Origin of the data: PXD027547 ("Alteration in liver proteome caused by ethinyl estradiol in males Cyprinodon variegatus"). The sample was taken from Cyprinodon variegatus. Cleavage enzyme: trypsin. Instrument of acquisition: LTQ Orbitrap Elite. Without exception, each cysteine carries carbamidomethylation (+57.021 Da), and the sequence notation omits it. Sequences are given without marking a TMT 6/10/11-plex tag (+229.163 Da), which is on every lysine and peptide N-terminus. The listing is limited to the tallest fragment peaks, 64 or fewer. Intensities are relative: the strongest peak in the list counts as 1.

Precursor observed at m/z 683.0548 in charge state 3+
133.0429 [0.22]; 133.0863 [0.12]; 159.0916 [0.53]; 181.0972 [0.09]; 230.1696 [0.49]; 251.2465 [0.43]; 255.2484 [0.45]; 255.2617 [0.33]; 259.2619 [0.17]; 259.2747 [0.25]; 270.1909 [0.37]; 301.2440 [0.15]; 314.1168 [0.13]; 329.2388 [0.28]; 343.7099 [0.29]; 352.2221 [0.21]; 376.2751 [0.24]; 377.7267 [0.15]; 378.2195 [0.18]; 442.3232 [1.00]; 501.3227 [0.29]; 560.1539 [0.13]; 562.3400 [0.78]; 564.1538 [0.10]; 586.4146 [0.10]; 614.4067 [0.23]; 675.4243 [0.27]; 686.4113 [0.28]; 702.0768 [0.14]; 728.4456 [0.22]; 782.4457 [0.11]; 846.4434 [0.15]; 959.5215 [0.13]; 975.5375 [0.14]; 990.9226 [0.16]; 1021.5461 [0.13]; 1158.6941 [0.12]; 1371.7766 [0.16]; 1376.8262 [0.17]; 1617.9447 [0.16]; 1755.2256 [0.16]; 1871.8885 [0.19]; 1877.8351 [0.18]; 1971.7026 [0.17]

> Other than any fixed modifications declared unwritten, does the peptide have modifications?
Yes. Mods: oxidation on M4.

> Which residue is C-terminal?
Lysine, symbol K.

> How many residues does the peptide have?
Its length is 13 residues.

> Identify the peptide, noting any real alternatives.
{"VLPM[+15.9949]CLLNWLGEK": "99%"}

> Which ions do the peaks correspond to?
133.0429 immonium C(cam), 159.0916 immonium W, 230.1696 tag ion, 301.2440 a1, 329.2388 b1, 376.2751 y1, 442.3232 b2, 562.3400 y3, 675.4243 y4, 686.4113 b4, 782.4457 b5-CH4SO, 846.4434 b5, 959.5215 b6, 975.5375 y6

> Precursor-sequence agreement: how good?
Since the calculated m/z is 683.0543, the error works out to +0.7 ppm.

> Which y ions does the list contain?
y1, y3, y4 and y6.